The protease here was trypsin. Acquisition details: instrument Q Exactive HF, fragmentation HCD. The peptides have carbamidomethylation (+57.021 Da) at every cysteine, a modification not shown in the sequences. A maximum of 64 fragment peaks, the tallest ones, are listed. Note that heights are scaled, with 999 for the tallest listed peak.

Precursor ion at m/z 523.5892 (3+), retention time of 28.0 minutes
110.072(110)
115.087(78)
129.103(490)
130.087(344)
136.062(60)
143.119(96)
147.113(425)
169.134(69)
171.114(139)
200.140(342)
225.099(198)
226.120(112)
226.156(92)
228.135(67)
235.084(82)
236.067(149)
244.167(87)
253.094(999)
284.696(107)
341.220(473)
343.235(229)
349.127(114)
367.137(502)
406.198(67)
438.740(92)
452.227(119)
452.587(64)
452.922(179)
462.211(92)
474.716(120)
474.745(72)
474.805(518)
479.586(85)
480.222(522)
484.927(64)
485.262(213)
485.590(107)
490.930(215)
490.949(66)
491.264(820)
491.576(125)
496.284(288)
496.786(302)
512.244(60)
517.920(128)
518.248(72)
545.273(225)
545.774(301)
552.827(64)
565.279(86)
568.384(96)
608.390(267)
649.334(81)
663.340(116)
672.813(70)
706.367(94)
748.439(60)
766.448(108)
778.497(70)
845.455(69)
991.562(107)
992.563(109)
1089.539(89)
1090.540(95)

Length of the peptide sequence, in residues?
Peptide length = 13 residues.

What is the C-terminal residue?
Lysine, symbol K.

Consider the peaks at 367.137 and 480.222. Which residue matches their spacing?
The gap is 113.085, which matches leucine or isoleucine (L/I), residue mass 113.084.

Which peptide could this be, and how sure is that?
DHNIPQES[Phospho]PKPVK
ID confidence: near certain
Not ruled out: none found

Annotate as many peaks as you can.
253.094 -> b2+ | 480.222 -> b4+ | 367.137 -> b3+ | 129.103 -> y1-H2O+ | 147.113 -> y1+ | 130.087 -> y1-NH3+ | 200.140 -> int. NI-CO | 496.786 -> y9-H3PO4++ isotope | 545.774 -> y9++ isotope | 496.284 -> y9-H3PO4++ | 343.235 -> y3+ | 545.273 -> y9++ | 490.930 -> parent-H3PO4+++ | 225.099 -> a2+ | 452.227 -> a4+ | 349.127 -> b3-H2O+ | 226.120 -> int. PQ | 110.072 -> Imm-H | 992.563 -> y9-H3PO4+ isotope | 766.448 -> y7-H3PO4+ | 284.696 -> y5++ | 991.562 -> y9-H3PO4+ | 568.384 -> y5+ | 1090.540 -> y9+ isotope | 226.156 -> int. PK | 462.211 -> b4-H2O+ | 1089.539 -> y9+ | 235.084 -> b2-H2O+ | 228.135 -> int. NI | 552.827 -> y10-H3PO4++